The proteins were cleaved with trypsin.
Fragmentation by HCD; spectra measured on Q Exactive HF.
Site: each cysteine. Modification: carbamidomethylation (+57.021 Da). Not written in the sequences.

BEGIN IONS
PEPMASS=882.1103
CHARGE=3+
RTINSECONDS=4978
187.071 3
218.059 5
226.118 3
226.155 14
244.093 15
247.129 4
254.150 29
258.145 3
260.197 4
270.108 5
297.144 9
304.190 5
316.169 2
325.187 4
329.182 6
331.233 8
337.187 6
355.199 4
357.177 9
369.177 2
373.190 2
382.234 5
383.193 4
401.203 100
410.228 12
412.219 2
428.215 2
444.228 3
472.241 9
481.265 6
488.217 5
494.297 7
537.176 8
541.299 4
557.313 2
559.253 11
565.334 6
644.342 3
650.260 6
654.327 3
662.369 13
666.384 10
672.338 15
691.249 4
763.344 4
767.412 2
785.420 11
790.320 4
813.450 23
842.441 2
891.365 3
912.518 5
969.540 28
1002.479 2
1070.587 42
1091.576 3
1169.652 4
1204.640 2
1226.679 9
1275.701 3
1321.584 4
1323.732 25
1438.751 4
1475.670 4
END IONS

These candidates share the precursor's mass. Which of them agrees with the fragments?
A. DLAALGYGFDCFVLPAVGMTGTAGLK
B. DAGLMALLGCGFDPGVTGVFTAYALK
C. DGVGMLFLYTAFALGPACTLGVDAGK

DAGLMALLGCGFDPGVTGVFTAYALK (B). Tally of matched b and y ions: 2 for A, 25 for B and 0 for C.

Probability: 99%
Marked peaks: 187.071 (b2+); 218.059 (internal GC); 244.093 (b3+); 254.150 (internal PGV); 258.145 (internal GVT); 260.197 (y2+); 270.108 (internal DPG); 316.169 (internal LMA); 329.182 (a4+); 331.233 (y3+); 355.199 (internal PGVT); 357.177 (b4+); 369.177 (internal DPGV); 373.190 (internal AGLM); 412.219 (internal PGVTG); 444.228 (internal LLGC); 488.217 (b5+); 494.297 (y4+); 559.253 (b6+); 565.334 (y5+); 644.342 (a7+); 654.327 (b7-H2O+); 662.369 (y13++); 666.384 (y6+); 672.338 (b7+); 767.412 (b8-H2O+); 785.420 (b8+); 813.450 (y7+); 842.441 (b9+); 912.518 (y8+); 969.540 (y9+); 1002.479 (b10+); 1070.587 (y10+); 1169.652 (y11+); 1226.679 (y12+); 1321.584 (b13+); 1323.732 (y13+); 1438.751 (y14+); 1475.670 (b15+)